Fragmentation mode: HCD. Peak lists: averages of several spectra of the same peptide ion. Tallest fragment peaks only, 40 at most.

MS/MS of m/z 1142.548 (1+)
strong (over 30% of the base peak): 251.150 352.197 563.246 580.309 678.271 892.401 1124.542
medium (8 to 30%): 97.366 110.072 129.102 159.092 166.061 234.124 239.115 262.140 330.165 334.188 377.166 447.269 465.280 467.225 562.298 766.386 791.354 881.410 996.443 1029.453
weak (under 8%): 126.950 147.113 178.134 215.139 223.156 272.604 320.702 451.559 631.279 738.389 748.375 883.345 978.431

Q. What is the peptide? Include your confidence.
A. IHTLDWDDK [99%]

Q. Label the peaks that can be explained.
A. 147.113 [y1], 262.140 [y2], 377.166 [y3], 563.246 [y4], 678.271 [y5], 791.354 [y6], 892.401 [y7], 1029.453 [y8], 251.150 [b2], 352.197 [b3], 465.280 [b4], 580.309 [b5], 766.386 [b6], 881.410 [b7], 996.443 [b8], 129.102 [y1-H2O], 447.269 [b4-H2O], 562.298 [b5-H2O], 748.375 [b6-H2O], 978.431 [b8-H2O], 223.156 [a2], 738.389 [a6], 1124.542 [parent-H2O], 215.139 [int(TL)], 239.115 [int(HT)], 330.165 [int(TLD)], 467.225 [int(HTLD)], 110.072 [imm H], 159.092 [imm W]

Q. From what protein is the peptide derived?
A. Glycerol kinase (glpK, P0A6F3), residues 195 to 203.

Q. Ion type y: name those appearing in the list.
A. y1, y2, y3, y4, y5, y6, y7 and y8.

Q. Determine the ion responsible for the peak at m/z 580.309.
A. m/z 580.309 corresponds to b5, i.e. the first 5 residues (IHTLD), charge 1+.

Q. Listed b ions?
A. b2, b3, b4, b5, b6, b7 and b8.